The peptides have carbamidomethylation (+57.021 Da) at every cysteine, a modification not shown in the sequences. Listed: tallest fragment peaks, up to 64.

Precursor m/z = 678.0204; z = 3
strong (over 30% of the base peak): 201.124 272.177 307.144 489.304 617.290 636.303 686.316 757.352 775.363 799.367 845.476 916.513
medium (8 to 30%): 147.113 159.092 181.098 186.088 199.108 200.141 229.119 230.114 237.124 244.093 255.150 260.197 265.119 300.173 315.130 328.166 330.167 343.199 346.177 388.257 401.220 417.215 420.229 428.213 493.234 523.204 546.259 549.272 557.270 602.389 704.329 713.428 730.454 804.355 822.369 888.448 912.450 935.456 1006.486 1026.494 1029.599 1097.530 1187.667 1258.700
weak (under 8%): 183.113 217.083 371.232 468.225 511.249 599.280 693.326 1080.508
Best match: DIPTFAEASAIADQITQLK (confidence 0.99)
Modified residues: none
Chemical formula: C90H146N22O31
Calculated mass: 2031.0524 Da
Intensity explained: 38%
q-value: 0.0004
Source protein: ATP synthase subunit gamma (SMACR_04615, A0A8S9A2K9)
Residues: 159-177
Observed mass: 2031.039 Da
Stretches of unproven order: D1-I2, P3-E7, S9-A10
Peak annotations:
* 147.113 = y1
* 260.197 = y2
* 388.257 = y3
* 489.304 = y4
* 602.389 = y5
* 730.454 = y6
* 845.476 = y7
* 916.513 = y8
* 1029.599 = y9
* 1187.667 = y11
* 1258.700 = y12
* 229.119 = b2
* 371.232 = y3-17
* 713.428 = y6-17
* 201.124 = a2
* 230.114 = internal-ASA
* 315.130 = internal-ADQ
* 328.166 = internal-PTF-18
* 343.199 = internal-QIT
* 346.177 = internal-PTF
* 417.215 = internal-PTFA
* 428.213 = internal-IADQ
* 546.259 = internal-PTFAE

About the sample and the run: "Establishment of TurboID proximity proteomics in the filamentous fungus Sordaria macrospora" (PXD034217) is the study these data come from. The sample comes from Sordaria macrospora. Sample details: material: mycelium; medium: Sordaria Westergaard's medium with 50 nM biotin and 40 mg/L arginine; time: 4 days growth; treatment: biotin boost 10 µM, 30 min; extract: biotin affinity purification (Strep-Tactin). Enzyme used for proteolysis: trypsin. Data were collected on Q Exactive HF. Fragment m/z values are singly charged equivalents where a charge could be assigned, and as recorded otherwise.